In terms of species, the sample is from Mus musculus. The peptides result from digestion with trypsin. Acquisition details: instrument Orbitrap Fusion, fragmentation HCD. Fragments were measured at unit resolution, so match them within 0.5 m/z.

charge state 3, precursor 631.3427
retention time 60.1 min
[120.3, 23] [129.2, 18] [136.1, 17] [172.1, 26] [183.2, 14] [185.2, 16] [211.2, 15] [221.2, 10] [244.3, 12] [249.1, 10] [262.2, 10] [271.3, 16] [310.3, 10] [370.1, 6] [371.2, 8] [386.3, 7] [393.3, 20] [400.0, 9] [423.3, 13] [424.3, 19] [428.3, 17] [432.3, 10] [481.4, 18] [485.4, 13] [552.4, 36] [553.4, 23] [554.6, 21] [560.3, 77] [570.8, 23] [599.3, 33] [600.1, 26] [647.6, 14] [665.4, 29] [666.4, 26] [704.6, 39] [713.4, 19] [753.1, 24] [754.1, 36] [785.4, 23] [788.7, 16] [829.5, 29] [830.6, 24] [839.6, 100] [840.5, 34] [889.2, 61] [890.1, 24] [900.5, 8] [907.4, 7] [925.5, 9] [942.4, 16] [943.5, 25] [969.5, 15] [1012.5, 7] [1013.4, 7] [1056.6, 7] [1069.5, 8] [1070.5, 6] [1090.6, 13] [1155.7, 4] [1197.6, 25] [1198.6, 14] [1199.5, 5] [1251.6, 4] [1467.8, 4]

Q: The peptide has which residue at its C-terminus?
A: Proline (P)

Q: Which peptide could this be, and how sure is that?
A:
- KEKPDSVDGLQPLVNGVP (0.99)

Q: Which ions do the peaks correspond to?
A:
mz,ion
400.0,b11+++
432.3,b12+++
485.4,y5
560.3,b16+++
599.3,b11++
704.6,b13++
754.1,b14++
839.6,b16++
889.2,b17++
1069.5,b10
1070.5,b10 isotope
1197.6,b11
1198.6,b11 isotope

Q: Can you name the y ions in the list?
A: y5.

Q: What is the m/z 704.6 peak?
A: That peak, m/z 704.6, is b13++: the first 13 residues (KEKPDSVDGLQPL), charge 2+.

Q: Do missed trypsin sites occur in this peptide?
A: Yes; the enzyme missed 1, after K1.

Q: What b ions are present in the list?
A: b10, b11, b12, b13, b14, b16 and b17.